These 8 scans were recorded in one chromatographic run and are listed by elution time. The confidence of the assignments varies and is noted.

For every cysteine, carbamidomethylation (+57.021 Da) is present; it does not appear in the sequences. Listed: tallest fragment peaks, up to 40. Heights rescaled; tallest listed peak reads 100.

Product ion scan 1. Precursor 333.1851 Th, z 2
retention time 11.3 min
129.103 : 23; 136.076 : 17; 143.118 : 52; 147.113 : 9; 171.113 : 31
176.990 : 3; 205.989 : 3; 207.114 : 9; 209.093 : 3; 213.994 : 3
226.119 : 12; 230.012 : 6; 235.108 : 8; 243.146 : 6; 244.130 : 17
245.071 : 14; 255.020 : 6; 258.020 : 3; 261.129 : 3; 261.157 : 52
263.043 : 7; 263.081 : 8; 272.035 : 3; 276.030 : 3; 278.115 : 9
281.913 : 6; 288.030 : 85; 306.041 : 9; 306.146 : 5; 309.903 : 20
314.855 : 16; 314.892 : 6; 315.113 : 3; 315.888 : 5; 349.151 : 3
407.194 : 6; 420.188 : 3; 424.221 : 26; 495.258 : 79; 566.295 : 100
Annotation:
129.103 → y1-H2O
136.076 → imm. Y
143.118 → a2
147.113 → y1
171.113 → b2
207.114 → int(AY-CO)
235.108 → int(AY)
243.146 → y2-H2O
244.130 → y2-NH3
261.157 → y2
278.115 → int(YN)
306.146 → int(AAY)
349.151 → int(AYN)
407.194 → y3-NH3
420.188 → int(AAYN)
424.221 → y3
495.258 → y4
566.295 → y5
Match: VAAYNK [0.90] / VAAYGGK [0.10]
Monoisotopic mass: 664.3544 Da
Bond coverage: 5 of 5
Precursor neutral mass: 664.356 Da
Residues whose order the peaks leave open: none

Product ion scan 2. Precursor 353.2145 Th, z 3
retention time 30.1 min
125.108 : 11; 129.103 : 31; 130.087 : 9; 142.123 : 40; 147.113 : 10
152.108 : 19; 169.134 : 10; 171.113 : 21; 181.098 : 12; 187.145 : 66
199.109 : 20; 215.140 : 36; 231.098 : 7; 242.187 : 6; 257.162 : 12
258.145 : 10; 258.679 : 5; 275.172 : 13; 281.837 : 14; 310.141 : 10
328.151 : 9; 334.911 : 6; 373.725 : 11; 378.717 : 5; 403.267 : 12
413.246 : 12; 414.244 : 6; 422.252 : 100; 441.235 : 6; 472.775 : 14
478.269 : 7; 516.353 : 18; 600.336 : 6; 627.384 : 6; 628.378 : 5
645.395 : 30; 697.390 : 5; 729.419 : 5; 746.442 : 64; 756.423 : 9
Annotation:
129.103 → y1-H2O
130.087 → y1-NH3
147.113 → y1
171.113 → int(TP-CO)
181.098 → int(TP-H2O)
187.145 → a2
199.109 → int(TP)
215.140 → b2
231.098 → int(TE)
242.187 → int(LK)
257.162 → y2-H2O
258.145 → y2-NH3
258.679 → y4++
275.172 → y2
281.837 → y7+++
310.141 → int(PTE-H2O)
328.151 → int(PTE)
373.725 → y6++
403.267 → y3
422.252 → y7++
441.235 → int(PTEL)
472.775 → y8++
516.353 → y4
627.384 → y5-H2O
645.395 → y5
697.390 → int(PTELKQ)
729.419 → y6-NH3
746.442 → y6
Match: LTPTELKQK [0.99]
Monoisotopic mass: 1056.6179 Da
Bond coverage: 8 of 8
Taxon: Homo sapiens
Precursor neutral mass: 1056.622 Da
Residues whose order the peaks leave open: none

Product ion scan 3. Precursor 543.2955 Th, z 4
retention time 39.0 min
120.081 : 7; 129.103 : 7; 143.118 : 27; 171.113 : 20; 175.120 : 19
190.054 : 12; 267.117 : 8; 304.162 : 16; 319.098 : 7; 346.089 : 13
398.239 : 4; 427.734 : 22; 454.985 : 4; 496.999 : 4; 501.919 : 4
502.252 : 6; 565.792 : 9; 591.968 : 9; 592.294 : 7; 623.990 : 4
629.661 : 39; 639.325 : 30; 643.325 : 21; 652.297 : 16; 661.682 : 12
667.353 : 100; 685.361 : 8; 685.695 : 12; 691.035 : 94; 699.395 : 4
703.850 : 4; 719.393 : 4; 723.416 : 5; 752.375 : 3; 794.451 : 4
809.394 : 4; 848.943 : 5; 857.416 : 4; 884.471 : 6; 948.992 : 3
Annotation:
120.081 → imm. F
143.118 → a2
171.113 → b2
175.120 → y1
304.162 → y2
427.734 → y6++
501.919 → y11+++
502.252 → y11+++ M+1
565.792 → y8++
591.968 → y13+++
629.661 → y14+++
639.325 → y9++
667.353 → y15+++
691.035 → y16+++
699.395 → y5-H2O
703.850 → y10++
752.375 → y11++
809.394 → y12++
Match: VAILRNPEFFEHRKEER [0.99]
Monoisotopic mass: 2169.1443 Da
Bond coverage: 12 of 16
Taxon: Homo sapiens
Precursor neutral mass: 2169.153 Da
Residues whose order the peaks leave open: F10-E11, H12-E15

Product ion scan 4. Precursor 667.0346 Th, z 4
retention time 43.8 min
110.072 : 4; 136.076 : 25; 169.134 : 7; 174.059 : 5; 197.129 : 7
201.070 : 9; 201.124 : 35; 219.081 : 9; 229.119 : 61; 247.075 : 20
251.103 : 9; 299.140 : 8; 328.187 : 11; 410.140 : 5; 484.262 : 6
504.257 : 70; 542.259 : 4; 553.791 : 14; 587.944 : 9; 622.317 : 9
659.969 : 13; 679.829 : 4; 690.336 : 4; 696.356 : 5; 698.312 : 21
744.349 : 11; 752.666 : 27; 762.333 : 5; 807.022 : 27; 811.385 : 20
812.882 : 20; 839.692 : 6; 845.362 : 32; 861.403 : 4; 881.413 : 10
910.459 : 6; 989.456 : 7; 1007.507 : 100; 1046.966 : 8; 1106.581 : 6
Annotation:
110.072 → imm. H
136.076 → imm. Y
201.124 → int(IS)
219.081 → a2
247.075 → b2
410.140 → b3
484.262 → y8++
542.259 → y13+++
587.944 → y14+++
622.317 → y10++
659.969 → y16+++
679.829 → y11++
690.336 → y6-NH3
698.312 → y17+++
744.349 → y12++
752.666 → y18+++
807.022 → y19+++
812.882 → y13++
845.362 → y20+++
881.413 → y14++
989.456 → y16++
1046.966 → y17++
Match: MDYYDSEHHEDFEFISGTRMR [0.99]
Monoisotopic mass: 2664.1009 Da
Bond coverage: 11 of 20
Taxon: Homo sapiens
Precursor neutral mass: 2664.109 Da
Residues whose order the peaks leave open: S6-E7, F12-E13, F14-R21

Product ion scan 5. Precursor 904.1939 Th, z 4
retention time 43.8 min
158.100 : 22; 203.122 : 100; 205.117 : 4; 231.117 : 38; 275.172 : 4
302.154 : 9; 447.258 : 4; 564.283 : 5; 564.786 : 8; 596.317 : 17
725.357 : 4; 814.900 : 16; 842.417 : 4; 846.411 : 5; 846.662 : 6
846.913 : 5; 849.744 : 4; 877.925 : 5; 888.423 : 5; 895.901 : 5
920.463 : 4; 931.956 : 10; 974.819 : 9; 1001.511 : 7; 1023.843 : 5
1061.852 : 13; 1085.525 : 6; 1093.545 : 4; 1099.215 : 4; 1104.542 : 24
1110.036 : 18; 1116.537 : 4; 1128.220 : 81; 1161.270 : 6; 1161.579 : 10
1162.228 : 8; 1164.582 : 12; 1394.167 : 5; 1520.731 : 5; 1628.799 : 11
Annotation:
203.122 → a2
231.117 → b2
275.172 → y3
302.154 → b3
596.317 → y6
725.357 → y7
814.900 → y15++
846.411 → y32++++
846.662 → y32++++ M+1
846.913 → y32++++ M+2
849.744 → y24+++
888.423 → y8
920.463 → y26+++
931.956 → y17++
974.819 → y27+++
1001.511 → y9
1023.843 → y28+++
1061.852 → y29+++
1085.525 → y30+++
1104.542 → y31+++
1110.036 → y21++
1116.537 → y10
1128.220 → y32+++
1628.799 → y15
Match: MVAGANFYIVGRDPAGMPHPETGKDLYEPSHGAK via the M+1 peak [0.90]
Monoisotopic mass: 3611.7290 Da
Bond coverage: 17 of 33
Taxon: Homo sapiens
Precursor neutral mass: 3612.746 Da (M+1 peak)
Residues whose order the peaks leave open: M1-V2, I9-V10, G11-D13, P14-M17, P18-H19, P20-K24, P29-H31, G32-K34

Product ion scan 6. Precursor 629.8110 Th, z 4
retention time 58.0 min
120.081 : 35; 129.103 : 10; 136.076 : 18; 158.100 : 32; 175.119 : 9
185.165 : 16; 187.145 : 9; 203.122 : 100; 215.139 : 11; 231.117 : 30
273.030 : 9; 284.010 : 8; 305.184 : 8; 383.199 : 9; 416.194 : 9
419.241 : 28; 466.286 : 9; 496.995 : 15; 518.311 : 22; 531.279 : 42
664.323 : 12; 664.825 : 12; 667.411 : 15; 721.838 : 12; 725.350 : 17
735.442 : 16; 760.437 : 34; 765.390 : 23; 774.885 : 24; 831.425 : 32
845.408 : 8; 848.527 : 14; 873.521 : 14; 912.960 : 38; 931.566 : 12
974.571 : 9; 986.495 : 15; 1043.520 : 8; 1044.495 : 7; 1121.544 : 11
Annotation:
120.081 → imm. F
129.103 → y1-H2O
136.076 → imm. Y
203.122 → a2
231.117 → b2
305.184 → y3
383.199 → y7++
531.279 → y5
725.350 → y14++
765.390 → y7
774.885 → y15++
831.425 → y16++
912.960 → y17++
986.495 → y18++
1043.520 → y19++
1121.544 → y11
Match: MVAGANFYIVGRDPAGMPHPETGK via the M+1 peak [0.75] / MVAGAN[Deamidated]FYIVGRDPAGMPHPETGK [0.15]
Taxon: Homo sapiens
Precursor neutral mass: 2515.215 Da (M+1 peak)

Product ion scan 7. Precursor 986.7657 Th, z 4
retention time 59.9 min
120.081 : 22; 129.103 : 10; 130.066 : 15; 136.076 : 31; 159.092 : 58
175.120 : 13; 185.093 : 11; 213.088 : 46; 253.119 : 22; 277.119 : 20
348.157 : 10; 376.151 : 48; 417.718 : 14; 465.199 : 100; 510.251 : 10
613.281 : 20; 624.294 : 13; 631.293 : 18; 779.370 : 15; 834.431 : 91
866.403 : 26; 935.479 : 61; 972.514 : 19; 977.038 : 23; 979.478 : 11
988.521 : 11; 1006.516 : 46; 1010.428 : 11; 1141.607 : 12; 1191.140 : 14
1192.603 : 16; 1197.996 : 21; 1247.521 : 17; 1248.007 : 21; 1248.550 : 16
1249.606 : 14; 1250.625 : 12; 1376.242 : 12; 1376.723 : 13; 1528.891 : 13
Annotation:
120.081 → imm. F
159.092 → imm. W
175.120 → y1
417.718 → y7++
510.251 → y4
613.281 → b6-H2O
624.294 → y5
631.293 → b6
834.431 → y7
935.479 → y8
988.521 → y9-H2O
1006.516 → y9
1141.607 → b20++
1191.140 → b21++
1192.603 → y10
1249.606 → y11
1376.242 → b25++
Match: TDAETLPALKINKVDMQWVQVLAEGWATPLNGFMR via the M+1 peak [0.90]
Monoisotopic mass: 3942.0172 Da
Bond coverage: 11 of 34
Taxon: Homo sapiens
Precursor neutral mass: 3943.034 Da (M+1 peak)
Residues whose order the peaks leave open: T1-L6, P7-Q20, L22-E24, P29-L30, G32-M34

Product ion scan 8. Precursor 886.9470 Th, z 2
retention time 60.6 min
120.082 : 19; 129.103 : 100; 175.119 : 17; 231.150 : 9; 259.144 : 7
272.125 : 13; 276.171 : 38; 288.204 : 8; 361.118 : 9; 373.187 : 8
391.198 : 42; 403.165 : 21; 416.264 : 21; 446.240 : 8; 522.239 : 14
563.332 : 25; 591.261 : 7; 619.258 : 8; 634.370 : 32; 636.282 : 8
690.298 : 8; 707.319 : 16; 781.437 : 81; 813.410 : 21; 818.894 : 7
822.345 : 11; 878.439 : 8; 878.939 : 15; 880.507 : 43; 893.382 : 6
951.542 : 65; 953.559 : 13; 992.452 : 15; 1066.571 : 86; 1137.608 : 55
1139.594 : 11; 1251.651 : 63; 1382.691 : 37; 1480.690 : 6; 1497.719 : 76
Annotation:
120.082 → imm. F
175.119 → y1
259.144 → b2-NH3
276.171 → b2
288.204 → y2
361.118 → int(DMN)
373.187 → b3-H2O
391.198 → b3
403.165 → b7-NH3++
416.264 → y3
522.239 → b4
563.332 → y4
619.258 → b5-NH3
634.370 → y5
636.282 → b5
690.298 → b6-NH3
707.319 → b6
781.437 → y6
813.410 → y14++
822.345 → b7
878.439 → precursor-NH3++
878.939 → precursor-NH3++ M+1
880.507 → y7
893.382 → b8
951.542 → y8
992.452 → b9
1066.571 → y9
1137.608 → y10
1251.651 → y11
1382.691 → y12
1480.690 → y13-NH3
1497.719 → y13
Match: FKDMNADAVFAFQLR [0.99]
Monoisotopic mass: 1771.8716 Da
Bond coverage: 14 of 14
Taxon: Homo sapiens
Precursor neutral mass: 1771.879 Da
Residues whose order the peaks leave open: none

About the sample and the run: Biological source: Homo sapiens. The proteins had been digested by trypsin. Fragmented by HCD.